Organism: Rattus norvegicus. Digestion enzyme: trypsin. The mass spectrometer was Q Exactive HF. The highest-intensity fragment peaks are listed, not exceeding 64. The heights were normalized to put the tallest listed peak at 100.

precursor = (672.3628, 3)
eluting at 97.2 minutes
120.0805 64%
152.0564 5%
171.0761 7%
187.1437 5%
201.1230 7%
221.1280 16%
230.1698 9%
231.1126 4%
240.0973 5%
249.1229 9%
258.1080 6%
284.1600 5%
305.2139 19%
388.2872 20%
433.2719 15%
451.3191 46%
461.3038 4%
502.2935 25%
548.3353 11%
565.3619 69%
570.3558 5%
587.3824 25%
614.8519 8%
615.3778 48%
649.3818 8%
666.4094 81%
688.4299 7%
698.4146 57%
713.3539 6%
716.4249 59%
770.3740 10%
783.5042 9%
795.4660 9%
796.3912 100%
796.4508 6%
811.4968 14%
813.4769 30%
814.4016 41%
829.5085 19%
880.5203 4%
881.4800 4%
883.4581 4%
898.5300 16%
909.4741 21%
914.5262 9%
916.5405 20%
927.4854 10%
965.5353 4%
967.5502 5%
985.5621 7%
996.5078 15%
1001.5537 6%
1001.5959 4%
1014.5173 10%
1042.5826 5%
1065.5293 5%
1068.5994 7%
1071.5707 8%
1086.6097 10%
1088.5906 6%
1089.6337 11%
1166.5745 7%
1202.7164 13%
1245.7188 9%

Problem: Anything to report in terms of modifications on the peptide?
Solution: Yes, namely a TMTpro tag on the N-terminus, phosphorylation on S2 and a TMTpro tag on K12.

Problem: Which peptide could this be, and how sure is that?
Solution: [TMTpro]-QS[Phospho]LTLSSTFTNK[TMTpro] - 99%

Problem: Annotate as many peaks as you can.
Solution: {"120.0805": "immonium F", "201.1230": "internal LS", "221.1280": "internal TF-CO", "231.1126": "internal TF-H2O", "249.1229": "internal TF", "305.2139": "cleaved tag", "433.2719": "b1", "451.3191": "y1", "502.2935": "b2-H3PO4", "548.3353": "y2-NH3", "565.3619": "y2", "615.3778": "b3-H3PO4", "649.3818": "y3-NH3", "666.4094": "y3", "713.3539": "b3", "716.4249": "b4-H3PO4", "795.4660": "y4-H2O", "796.3912": "b4-H2O", "796.4508": "y4-NH3", "813.4769": "y4", "814.4016": "b4", "829.5085": "b5-H3PO4", "909.4741": "b5-H2O", "914.5262": "y5", "916.5405": "b6-H3PO4", "927.4854": "b5", "996.5078": "b6-H2O", "1001.5537": "y6", "1014.5173": "b6", "1071.5707": "y7-NH3", "1088.5906": "y7"}

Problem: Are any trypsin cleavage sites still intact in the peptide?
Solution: Missed sites: 0.

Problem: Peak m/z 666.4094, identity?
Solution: m/z 666.4094 is y3: the last 3 residues (TNK), charge 1+.

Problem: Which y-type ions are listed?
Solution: y1, y2, y3, y4, y5, y6 and y7.